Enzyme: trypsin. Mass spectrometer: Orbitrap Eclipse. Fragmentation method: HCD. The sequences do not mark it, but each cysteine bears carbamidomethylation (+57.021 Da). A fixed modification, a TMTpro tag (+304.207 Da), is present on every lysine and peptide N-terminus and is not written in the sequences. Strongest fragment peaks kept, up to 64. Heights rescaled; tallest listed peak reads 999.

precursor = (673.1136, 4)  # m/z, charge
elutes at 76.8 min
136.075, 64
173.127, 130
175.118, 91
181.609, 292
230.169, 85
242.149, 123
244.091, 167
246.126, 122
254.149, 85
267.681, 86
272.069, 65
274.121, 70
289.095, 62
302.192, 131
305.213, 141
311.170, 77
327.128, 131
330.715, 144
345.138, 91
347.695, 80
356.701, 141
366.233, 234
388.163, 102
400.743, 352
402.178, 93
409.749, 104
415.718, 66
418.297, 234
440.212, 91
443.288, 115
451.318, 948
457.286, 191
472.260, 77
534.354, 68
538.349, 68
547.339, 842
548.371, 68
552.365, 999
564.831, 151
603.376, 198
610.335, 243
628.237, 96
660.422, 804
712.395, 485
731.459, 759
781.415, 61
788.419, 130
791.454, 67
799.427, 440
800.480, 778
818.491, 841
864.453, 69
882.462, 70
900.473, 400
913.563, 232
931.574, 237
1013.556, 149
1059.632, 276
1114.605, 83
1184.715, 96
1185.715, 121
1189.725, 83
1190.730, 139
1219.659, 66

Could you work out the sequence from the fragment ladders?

Precursor record: m/z 673.1136 | charge 4+ | neutral mass 2688.425 Da.

y series, read from the C-terminus, starting from water plus a proton (19.018):
y1 451.318: +432.300 = K(+304.21)
y2 552.365: +101.047 = T
y3 712.395: +160.030 = C(+57.02)
y4 799.427: +87.032 = S
y5 900.473: +101.046 = T
y6 1013.556: +113.083 = L/I
y7 1114.605: +101.049 = T
Whole peptide (MH+) minus the last y ion: 1574.83 = an open gap

The b ions, taken from the N-terminus, build up from a proton (1.007):
b1 418.297: +417.290 = L/I with the terminal +304.21
b2 547.339: +129.042 = E
b3 660.422: +113.083 = L/I
b4 731.459: +71.037 = A
b5 818.491: +87.032 = S
b6 931.574: +113.083 = L/I
b7 1059.632: +128.058 = Q
b8 1219.659: +160.027 = C(+57.02)

Joining the ladders at b 1219.659 and y 1114.605: 356.18 = an open gap

These steps get as far as LELASLQC<gap 356.18>TLTSCTK, leaving the gaps open. L is written for L/I.

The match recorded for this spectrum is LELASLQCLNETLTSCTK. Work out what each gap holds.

The gap of 356.18 is LNE, calculated 356.170.
Its calculated mass is 2688.432 Da, and the precursor gives 2688.425.

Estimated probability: 99%
Peak labels: 451.318 (y1 +K), 552.365 (y2 +T), 712.395 (y3 +C), 356.701 (y3^2+), 799.427 (y4 +S), 900.473 (y5 +T), 1013.556 (y6 +L), 1114.605 (y7 +T), 418.297 (b1 +L), 547.339 (b2 +E), 660.422 (b3 +L), 731.459 (b4 +A), 818.491 (b5 +S), 931.574 (b6 +L), 1059.632 (b7 +Q), 1219.659 (b8 +C), 534.354 (y2-18), 267.681 (y2-18^2+), 347.695 (y3-18^2+), 781.415 (y4-18), 882.462 (y5-18), 800.480 (b5-18), 913.563 (b6-18), 242.149 (internal-LQ), 244.091 (internal-NE), 246.126 (internal-CL-28), 274.121 (internal-CL), 289.095 (internal-QC), 327.128 (internal-NET-18), 345.138 (internal-NET), 388.163 (internal-CLN), 402.178 (internal-LQC), 305.213 (tag ion)